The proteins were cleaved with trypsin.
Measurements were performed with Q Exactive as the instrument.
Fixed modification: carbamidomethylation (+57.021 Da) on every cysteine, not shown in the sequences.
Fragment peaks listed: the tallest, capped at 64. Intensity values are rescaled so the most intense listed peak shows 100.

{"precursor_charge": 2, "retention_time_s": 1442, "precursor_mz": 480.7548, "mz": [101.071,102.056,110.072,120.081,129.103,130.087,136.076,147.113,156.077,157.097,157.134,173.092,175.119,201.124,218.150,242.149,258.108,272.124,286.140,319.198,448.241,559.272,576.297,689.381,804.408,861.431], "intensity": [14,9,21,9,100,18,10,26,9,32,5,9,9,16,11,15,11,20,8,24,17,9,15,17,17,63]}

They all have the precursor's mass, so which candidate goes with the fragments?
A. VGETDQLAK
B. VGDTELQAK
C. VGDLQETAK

Best fit: C

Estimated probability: 99%
Assignments: 147.113 = y1 | 218.150 = y2 | 319.198 = y3 | 448.241 = y4 | 576.297 = y5 | 689.381 = y6 | 804.408 = y7 | 861.431 = y8 | 157.097 = b2 | 272.124 = b3 | 130.087 = y1-NH3 | 201.124 = y2-NH3 | 559.272 = y5-NH3 | 129.103 = a2 | 173.092 = internal-TA | 242.149 = internal-LQ | 258.108 = internal-QE | 286.140 = internal-GDL | 101.071 = imm Q | 102.056 = imm E